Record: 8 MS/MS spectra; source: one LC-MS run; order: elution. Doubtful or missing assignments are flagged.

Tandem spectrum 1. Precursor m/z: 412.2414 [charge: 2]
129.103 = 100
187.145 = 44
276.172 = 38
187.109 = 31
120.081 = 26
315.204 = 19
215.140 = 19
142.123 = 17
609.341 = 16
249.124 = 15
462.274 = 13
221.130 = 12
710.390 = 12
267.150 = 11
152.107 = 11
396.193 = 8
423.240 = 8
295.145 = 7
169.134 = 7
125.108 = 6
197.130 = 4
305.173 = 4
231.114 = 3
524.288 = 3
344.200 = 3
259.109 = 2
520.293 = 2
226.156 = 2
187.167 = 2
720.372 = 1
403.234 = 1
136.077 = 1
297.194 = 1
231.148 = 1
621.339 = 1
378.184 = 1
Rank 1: LTFFKPA - 99%
Monoisotopic mass: 822.4640 Da
Ion assignments: 187.109 -> y(2) | 315.204 -> y(3) | 462.274 -> y(4) | 609.341 -> y(5) | 305.173 -> y(5) 2+ | 710.390 -> y(6) | 215.140 -> b(2) | 297.194 -> y(3)-H2O | 197.130 -> b(2)-H2O | 344.200 -> b(3)-H2O | 187.145 -> a(2) | 403.234 -> precursor-H2O 2+ | 221.130 -> internal TF-CO | 226.156 -> internal KP | 231.114 -> internal TF-H2O | 249.124 -> internal TF | 267.150 -> internal FF-CO | 276.172 -> internal FK | 295.145 -> internal FF | 378.184 -> internal TFF-H2O | 396.193 -> internal TFF | 423.240 -> internal FFK | 520.293 -> internal FFKP | 524.288 -> internal TFFK | 120.081 -> imm F

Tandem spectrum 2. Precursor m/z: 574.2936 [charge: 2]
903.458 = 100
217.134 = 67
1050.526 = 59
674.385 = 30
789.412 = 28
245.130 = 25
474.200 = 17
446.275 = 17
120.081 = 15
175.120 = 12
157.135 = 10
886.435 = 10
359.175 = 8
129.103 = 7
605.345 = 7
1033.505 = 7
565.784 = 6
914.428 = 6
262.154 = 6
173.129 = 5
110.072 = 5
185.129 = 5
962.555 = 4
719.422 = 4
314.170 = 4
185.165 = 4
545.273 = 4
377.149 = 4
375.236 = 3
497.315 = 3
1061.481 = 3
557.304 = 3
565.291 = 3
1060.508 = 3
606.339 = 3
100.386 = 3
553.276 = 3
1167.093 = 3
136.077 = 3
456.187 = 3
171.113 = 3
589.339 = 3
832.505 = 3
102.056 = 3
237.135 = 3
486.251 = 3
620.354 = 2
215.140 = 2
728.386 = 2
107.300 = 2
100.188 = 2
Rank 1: PFNDVEALSR - 99%
Monoisotopic mass: 1146.5669 Da
Ion assignments: 175.120 -> y(1) | 262.154 -> y(2) | 375.236 -> y(3) | 446.275 -> y(4) | 674.385 -> y(6) | 789.412 -> y(7) | 903.458 -> y(8) | 1050.526 -> y(9) | 245.130 -> b(2) | 359.175 -> b(3) | 474.200 -> b(4) | 886.435 -> b(8) | 557.304 -> y(5)-H2O | 1033.505 -> y(9)-NH3 | 456.187 -> b(4)-H2O | 217.134 -> a(2) | 565.291 -> precursor-H2O 2+ | 565.784 -> precursor-NH3 2+ | 157.135 -> internal AL-CO | 185.129 -> internal AL | 314.170 -> internal EAL | 377.149 -> internal FND | 102.056 -> imm E | 120.081 -> imm F

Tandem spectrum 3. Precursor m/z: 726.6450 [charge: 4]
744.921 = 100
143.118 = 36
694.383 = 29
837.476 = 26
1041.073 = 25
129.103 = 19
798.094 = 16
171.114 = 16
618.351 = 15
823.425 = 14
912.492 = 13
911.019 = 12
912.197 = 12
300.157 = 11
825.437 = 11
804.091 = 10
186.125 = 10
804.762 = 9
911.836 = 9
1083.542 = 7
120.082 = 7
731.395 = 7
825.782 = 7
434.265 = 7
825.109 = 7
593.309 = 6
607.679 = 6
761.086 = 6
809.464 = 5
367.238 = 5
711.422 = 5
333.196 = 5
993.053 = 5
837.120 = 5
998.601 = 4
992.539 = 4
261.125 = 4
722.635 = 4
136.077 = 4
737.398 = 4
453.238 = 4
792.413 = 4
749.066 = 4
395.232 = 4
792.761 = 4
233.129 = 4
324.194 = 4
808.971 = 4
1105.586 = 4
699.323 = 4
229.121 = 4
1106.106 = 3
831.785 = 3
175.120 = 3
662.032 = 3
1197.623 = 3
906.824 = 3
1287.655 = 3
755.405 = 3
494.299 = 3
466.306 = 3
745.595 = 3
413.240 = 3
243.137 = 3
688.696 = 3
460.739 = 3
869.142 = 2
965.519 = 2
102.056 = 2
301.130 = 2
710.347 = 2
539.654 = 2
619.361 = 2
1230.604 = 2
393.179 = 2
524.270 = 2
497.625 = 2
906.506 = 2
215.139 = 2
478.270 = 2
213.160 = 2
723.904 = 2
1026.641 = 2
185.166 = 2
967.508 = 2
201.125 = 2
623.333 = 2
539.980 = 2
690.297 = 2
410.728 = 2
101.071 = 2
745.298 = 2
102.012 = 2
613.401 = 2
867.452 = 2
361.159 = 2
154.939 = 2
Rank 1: GIELVE[Dehydrated]AEPYFGKPGVPGVDRPPTQLR - 75% / GIELVEAE[Dehydrated]PYFGKPGVPGVDRPPTQLR - 10%
From protein: 2-oxoglutarate ferredoxin oxidoreductase subunit alpha (SAMN02745219_02100, A0A1M6HUB1)
Ion assignments for the leading candidate: 175.120 -> y(1) | 711.422 -> y(6) | 434.265 -> y(7) 2+ | 618.351 -> y(11) 2+ | 744.921 -> y(14) 2+ | 808.971 -> y(15) 2+ | 539.654 -> y(15) 3+ | 837.476 -> y(16) 2+ | 911.019 -> y(17) 2+ | 607.679 -> y(17) 3+ | 992.539 -> y(18) 2+ | 662.032 -> y(18) 3+ | 1041.073 -> y(19) 2+ | 1105.586 -> y(20) 2+ | 737.398 -> y(20) 3+ | 761.086 -> y(21) 3+ | 798.094 -> y(22) 3+ | 911.836 -> y(25) 3+ | 171.114 -> b(2) | 300.157 -> b(3) | 413.240 -> b(4) | 694.383 -> b(7) | 823.425 -> b(8) | 1083.542 -> b(10) | 1230.604 -> b(11) | 965.519 -> y(8)-NH3 | 395.232 -> b(4)-H2O | 494.299 -> b(5)-H2O | 143.118 -> a(2) | 185.166 -> internal LV-CO | 186.125 -> internal GK | 213.160 -> internal LV | 215.139 -> internal IE-CO | 233.129 -> internal PY-CO | 243.137 -> internal IE | 261.125 -> internal PY | 324.194 -> internal LVE[Dehydrated] | 333.196 -> internal FGK | 453.238 -> internal ELVE[Dehydrated] | 593.309 -> internal PYFGK | 101.071 -> imm Q | 102.056 -> imm E | 120.082 -> imm F | 136.077 -> imm Y

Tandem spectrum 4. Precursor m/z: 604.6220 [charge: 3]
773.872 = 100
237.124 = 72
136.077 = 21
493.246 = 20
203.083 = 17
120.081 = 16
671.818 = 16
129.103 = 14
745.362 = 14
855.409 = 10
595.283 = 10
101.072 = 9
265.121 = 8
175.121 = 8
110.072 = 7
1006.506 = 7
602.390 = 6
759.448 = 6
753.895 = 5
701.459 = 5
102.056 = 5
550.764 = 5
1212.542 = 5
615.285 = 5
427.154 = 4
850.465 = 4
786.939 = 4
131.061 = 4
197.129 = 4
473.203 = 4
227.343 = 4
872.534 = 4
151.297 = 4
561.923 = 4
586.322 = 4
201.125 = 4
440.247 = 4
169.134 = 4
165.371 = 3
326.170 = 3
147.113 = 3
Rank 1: TYGFLEDYYQEARR with an M+1 precursor - 99%
Monoisotopic mass: 1809.8322 Da
Ion assignments: 175.121 -> y(1) | 493.246 -> y(7) 2+ | 550.764 -> y(8) 2+ | 615.285 -> y(9) 2+ | 745.362 -> y(11) 2+ | 773.872 -> y(12) 2+ | 855.409 -> y(13) 2+ | 265.121 -> b(2) | 1212.542 -> y(9)-NH3 | 237.124 -> a(2) | 101.072 -> imm Q | 102.056 -> imm E | 120.081 -> imm F | 136.077 -> imm Y

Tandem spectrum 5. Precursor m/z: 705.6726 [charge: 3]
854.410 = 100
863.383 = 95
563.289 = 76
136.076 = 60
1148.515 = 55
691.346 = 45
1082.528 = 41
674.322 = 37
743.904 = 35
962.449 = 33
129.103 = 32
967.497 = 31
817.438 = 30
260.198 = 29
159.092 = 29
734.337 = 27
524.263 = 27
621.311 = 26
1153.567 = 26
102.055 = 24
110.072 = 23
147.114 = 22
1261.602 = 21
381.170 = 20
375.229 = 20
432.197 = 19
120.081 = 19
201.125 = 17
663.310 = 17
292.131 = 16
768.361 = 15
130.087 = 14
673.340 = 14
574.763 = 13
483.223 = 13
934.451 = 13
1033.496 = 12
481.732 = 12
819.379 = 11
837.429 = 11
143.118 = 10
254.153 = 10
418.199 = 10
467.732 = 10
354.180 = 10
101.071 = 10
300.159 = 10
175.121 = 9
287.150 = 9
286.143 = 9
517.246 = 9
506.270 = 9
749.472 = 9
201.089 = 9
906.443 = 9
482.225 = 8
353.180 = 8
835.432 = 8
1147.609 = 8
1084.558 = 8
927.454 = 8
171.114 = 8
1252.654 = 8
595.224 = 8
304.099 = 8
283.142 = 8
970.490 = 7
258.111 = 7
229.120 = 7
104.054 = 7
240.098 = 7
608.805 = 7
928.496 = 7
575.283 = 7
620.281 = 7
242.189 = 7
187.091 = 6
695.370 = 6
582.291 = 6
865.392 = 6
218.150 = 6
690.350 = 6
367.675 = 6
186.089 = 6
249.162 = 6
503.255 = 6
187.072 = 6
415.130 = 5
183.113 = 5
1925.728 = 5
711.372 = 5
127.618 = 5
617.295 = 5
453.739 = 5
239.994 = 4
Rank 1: GWHPGQAEVADLYQGMDLK - 75%
Ion assignments: 147.114 -> y(1) | 260.198 -> y(2) | 375.229 -> y(3) | 506.270 -> y(4) | 563.289 -> y(5) | 691.346 -> y(6) | 854.410 -> y(7) | 967.497 -> y(8) | 1082.528 -> y(9) | 1153.567 -> y(10) | 1252.654 -> y(11) | 381.170 -> b(3) | 663.310 -> b(6) | 734.337 -> b(7) | 367.675 -> b(7) 2+ | 863.383 -> b(8) | 432.197 -> b(8) 2+ | 962.449 -> b(9) | 481.732 -> b(9) 2+ | 1033.496 -> b(10) | 517.246 -> b(10) 2+ | 1148.515 -> b(11) | 574.763 -> b(11) 2+ | 1261.602 -> b(12) | 129.103 -> y(1)-H2O | 130.087 -> y(1)-NH3 | 242.189 -> y(2)-H2O | 673.340 -> y(6)-H2O | 674.322 -> y(6)-NH3 | 927.454 -> y(17)-H2O 2+ | 768.361 -> b(14)-NH3 2+ | 353.180 -> a(3) | 143.118 -> internal VA-CO | 171.114 -> internal VA | 186.089 -> internal GQ | 187.072 -> internal AD | 201.089 -> internal AE | 201.125 -> internal EV-CO | 229.120 -> internal EV | 283.142 -> internal PGQ | 286.143 -> internal VAD | 292.131 -> internal YQ | 300.159 -> internal AEV | 304.099 -> internal GMD | 354.180 -> internal PGQA | 483.223 -> internal PGQAE | 582.291 -> internal PGQAEV | 101.071 -> imm Q | 102.055 -> imm E | 104.054 -> imm M | 110.072 -> imm H | 136.076 -> imm Y | 159.092 -> imm W

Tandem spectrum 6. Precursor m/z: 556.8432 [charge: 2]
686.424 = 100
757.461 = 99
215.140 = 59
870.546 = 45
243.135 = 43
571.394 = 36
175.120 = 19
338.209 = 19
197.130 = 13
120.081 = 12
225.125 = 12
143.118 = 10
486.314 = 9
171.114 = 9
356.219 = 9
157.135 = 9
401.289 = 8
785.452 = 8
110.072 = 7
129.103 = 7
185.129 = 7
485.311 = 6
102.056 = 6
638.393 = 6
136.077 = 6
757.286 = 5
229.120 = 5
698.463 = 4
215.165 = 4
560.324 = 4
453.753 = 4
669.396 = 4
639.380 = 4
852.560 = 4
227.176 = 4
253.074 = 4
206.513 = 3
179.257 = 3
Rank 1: ELLAN[Deamidated]GILIR - 99%
Monoisotopic mass: 1111.6601 Da
From protein: Histidinol-phosphate aminotransferase (hisC, A0A1M6IUU5)
Ion assignments: 175.120 -> y(1) | 401.289 -> y(3) | 571.394 -> y(5) | 686.424 -> y(6) | 757.461 -> y(7) | 870.546 -> y(8) | 243.135 -> b(2) | 356.219 -> b(3) | 669.396 -> y(6)-NH3 | 225.125 -> b(2)-H2O | 338.209 -> b(3)-H2O | 102.056 -> a(1) | 215.140 -> a(2) | 143.118 -> internal GI-CO | 157.135 -> internal LA-CO | 171.114 -> internal GI | 185.129 -> internal LA | 227.176 -> internal LL

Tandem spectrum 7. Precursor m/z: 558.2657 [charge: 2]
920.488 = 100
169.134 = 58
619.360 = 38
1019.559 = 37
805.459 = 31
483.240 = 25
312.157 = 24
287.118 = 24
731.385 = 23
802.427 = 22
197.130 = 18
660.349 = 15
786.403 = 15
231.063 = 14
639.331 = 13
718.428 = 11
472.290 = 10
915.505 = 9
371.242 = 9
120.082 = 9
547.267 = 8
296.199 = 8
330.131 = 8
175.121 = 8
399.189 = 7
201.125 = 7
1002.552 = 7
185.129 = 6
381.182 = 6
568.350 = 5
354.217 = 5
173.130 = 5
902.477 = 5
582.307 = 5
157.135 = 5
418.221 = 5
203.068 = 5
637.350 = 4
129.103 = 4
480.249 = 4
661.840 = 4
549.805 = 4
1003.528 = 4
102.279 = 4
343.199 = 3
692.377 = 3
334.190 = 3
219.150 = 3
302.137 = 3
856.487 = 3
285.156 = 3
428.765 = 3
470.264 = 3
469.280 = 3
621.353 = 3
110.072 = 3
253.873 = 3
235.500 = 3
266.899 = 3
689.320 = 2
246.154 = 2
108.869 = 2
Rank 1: DDVFGVPVHM - 99%
Monoisotopic mass: 1114.5117 Da
From protein: Large ribosomal subunit protein uL4 (rplD, A0A1M6G7V7)
Ion assignments: 287.118 -> y(2) | 483.240 -> y(4) | 582.307 -> y(5) | 639.331 -> y(6) | 786.403 -> y(7) | 231.063 -> b(2) | 330.131 -> b(3) | 203.068 -> a(2) | 302.137 -> a(3) | 110.072 -> imm H | 120.082 -> imm F

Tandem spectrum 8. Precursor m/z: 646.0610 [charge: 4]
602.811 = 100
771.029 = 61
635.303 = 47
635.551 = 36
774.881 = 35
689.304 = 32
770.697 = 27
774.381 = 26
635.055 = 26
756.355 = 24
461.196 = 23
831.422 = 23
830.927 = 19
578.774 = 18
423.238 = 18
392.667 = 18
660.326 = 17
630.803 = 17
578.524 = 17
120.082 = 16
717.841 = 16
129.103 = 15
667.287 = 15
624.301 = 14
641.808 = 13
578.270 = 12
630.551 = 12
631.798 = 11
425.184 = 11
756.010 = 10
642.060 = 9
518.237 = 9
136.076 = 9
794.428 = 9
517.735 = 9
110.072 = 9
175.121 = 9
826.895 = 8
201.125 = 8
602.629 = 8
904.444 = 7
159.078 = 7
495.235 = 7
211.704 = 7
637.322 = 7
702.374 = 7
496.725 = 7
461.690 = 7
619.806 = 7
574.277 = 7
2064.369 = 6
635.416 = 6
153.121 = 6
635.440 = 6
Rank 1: TGIPFTEHLIDDYRLAYDTFR and a calcium ion in place of two protons (+37.947 Da), position not fixed by the fragments - 40%
Ion assignments: 175.121 -> y(1) | 423.238 -> y(3) | 602.811 -> y(9) 2+ | 660.326 -> y(10) 2+ | 717.841 -> y(11) 2+ | 774.381 -> y(12) 2+ | 830.927 -> y(13) 2+ | 770.697 -> y(18) 3+ | 578.270 -> y(18) 4+ | 159.078 -> b(2) | 461.196 -> b(8) 2+ | 517.735 -> b(9) 2+ | 574.277 -> b(10) 2+ | 631.798 -> b(11) 2+ | 689.304 -> b(12) 2+ | 641.808 -> precursor-NH3 4+ | 110.072 -> imm H | 120.082 -> imm F | 136.076 -> imm Y | 518.237 -> b(9) 2+ isotope | 578.524 -> y(18) 4+ isotope | 578.774 -> y(18) 4+ 2nd isotope | 642.060 -> precursor-NH3 4+ isotope | 771.029 -> y(18) 3+ isotope | 774.881 -> y(12) 2+ isotope | 831.422 -> y(13) 2+ isotope

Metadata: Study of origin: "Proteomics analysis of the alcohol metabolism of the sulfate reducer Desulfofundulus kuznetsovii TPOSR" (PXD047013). Derived from Desulfofundulus sp. TPOSR. Conditions of this sample: strain: TPOSR (DSM 110707); genome: GCF_011393055.1; material: cells; treatment: lactate (20 mM) as electron donor; time: mid-exponential phase. The proteins were cleaved with trypsin. The instrument in this experiment was Orbitrap Exploris 480; ions were fragmented by HCD.